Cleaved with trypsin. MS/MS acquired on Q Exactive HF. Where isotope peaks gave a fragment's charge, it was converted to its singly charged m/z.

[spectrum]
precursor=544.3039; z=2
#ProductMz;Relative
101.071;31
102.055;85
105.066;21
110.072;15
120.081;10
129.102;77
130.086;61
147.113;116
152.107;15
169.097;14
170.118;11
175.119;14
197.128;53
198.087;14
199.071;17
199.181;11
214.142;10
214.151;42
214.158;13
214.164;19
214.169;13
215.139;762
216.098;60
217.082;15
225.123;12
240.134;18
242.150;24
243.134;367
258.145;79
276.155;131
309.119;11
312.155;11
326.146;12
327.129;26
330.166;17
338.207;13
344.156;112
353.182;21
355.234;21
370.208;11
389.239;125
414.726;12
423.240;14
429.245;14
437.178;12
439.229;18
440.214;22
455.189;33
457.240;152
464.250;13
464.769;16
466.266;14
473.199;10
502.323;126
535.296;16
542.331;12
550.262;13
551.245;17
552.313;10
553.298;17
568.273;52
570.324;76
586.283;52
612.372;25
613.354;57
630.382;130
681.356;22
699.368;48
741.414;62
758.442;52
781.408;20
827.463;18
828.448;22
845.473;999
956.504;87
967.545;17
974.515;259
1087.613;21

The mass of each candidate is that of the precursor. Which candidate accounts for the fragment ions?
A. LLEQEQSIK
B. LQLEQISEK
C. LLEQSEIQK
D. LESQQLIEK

LESQQLIEK, choice D. b and y ions matched in the spectrum: 2 for A, 5 for B, 2 for C and 13 for D.

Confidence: 99%
Assigned peaks:
101.07  imm Q
102.06  imm E
129.10  y1-H2O
130.09  y1-NH3
147.11  y1
198.09  int(SQ-H2O)
199.07  int(ES-H2O)
215.14  a2
216.10  int(SQ)
217.08  int(ES)
225.12  b2-H2O
242.15  int(QL)
243.13  b2
258.15  y2-H2O
276.16  y2
312.16  b3-H2O
326.15  int(SQQ-H2O)
330.17  b3
344.16  int(SQQ)
355.23  int(QLI)
370.21  int(QQL)
389.24  y3
414.73  y7-NH3^2+
423.24  y7^2+
440.21  b4-H2O
457.24  int(SQQL)
473.20  int(ESQQ)
502.32  y4
535.30  parent-H2O^2+
568.27  b5-H2O
586.28  b5
612.37  y5-H2O
613.35  y5-NH3
630.38  y5
681.36  b6-H2O
699.37  b6
741.41  y6-NH3
758.44  y6
827.46  y7-H2O
828.45  y7-NH3
845.47  y7
956.50  y8-H2O
974.52  y8